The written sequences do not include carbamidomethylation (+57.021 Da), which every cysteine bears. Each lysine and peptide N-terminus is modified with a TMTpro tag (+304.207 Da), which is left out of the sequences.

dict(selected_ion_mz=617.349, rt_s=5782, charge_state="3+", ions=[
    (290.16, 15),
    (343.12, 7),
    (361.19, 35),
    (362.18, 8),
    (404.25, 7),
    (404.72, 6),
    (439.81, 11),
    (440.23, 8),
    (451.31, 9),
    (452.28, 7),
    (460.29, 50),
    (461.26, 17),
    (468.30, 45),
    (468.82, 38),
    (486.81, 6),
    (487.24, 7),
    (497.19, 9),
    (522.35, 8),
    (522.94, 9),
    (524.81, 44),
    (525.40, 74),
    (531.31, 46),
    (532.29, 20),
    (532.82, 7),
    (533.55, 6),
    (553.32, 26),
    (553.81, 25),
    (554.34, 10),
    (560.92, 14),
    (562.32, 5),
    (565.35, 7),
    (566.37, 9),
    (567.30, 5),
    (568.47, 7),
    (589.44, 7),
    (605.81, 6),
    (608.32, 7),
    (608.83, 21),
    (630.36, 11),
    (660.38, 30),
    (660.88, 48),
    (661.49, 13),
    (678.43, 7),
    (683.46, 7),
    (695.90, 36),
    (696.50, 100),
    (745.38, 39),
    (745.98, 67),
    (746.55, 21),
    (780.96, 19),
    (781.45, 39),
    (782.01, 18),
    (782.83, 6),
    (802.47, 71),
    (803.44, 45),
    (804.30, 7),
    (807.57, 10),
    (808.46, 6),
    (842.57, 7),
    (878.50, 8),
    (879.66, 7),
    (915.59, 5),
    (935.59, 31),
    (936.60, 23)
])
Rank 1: FLLEAGIGDVAVADR
Match probability: 0.50
Lower-ranked matches: FLLEAGLGDVAVADR (confidence 0.50)
Mass alone cannot separate the I and L versions.
Neutral mass: 1849.025 Da
Ions assigned for the first candidate: 802.47 y8, 460.29 y4, 531.31 y5, 803.44 y8 isotope, 524.81 b7(2+), 745.38 y7, 781.45 b13(2+), 695.90 b11(2+), 361.19 y3, 935.59 b6, 660.38 b10(2+) or b3-H2O, 553.32 b8(2+), 936.60 b6 isotope, 532.29 y5 isotope, 461.26 y4 isotope, 290.16 y2, 630.36 y6, 439.81 b5(2+), 807.57 b4, 522.35 y11(2+), 878.50 b5, 362.18 y3 isotope, 678.43 b3, 565.35 b2, 343.12 y3-H2O, 486.81 y10(2+), 808.46 b4 isotope, 915.59 y9

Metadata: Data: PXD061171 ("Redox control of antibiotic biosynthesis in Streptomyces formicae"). The sample comes from Streptomyces formicae. Recorded for this sample: material: whole-cell biomass; medium: SFM agar; time: 5 days growth. Digest: trypsin. Measured on Orbitrap Eclipse (CID). Fragment masses are of low resolution, good to about 0.5 m/z.